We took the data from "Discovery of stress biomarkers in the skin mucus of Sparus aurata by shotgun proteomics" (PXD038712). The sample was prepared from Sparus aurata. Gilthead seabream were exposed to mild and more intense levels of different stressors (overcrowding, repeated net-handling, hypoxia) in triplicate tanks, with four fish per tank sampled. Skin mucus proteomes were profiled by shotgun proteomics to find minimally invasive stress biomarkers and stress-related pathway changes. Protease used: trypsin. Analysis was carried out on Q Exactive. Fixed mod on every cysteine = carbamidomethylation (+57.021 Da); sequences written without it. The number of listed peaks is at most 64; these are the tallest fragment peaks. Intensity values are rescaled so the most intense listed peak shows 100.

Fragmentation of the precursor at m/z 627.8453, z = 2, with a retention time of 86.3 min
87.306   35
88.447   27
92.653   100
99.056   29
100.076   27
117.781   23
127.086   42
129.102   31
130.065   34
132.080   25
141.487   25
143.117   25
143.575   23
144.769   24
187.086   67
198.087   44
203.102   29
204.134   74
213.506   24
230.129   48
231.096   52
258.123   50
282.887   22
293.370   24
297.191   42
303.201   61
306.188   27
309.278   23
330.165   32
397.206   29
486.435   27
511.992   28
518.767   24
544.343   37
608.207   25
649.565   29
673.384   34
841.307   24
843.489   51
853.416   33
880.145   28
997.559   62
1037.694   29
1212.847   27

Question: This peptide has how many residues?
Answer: Its length is 13 residues.

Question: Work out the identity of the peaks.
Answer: [(129.10, "y1-H2O+"), (204.13, "y2+"), (230.13, "a2+"), (258.12, "b2+"), (303.20, "y3+"), (397.21, "int(PGLE)"), (544.34, "y6+"), (673.38, "y7+"), (843.49, "y9+"), (997.56, "y11+")]

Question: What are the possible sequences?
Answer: AWGPGLEAGIVGK (0.99)

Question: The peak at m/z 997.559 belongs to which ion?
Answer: Identity of m/z 997.559: y11+ - the last 11 residues (GPGLEAGIVGK), charge 1+.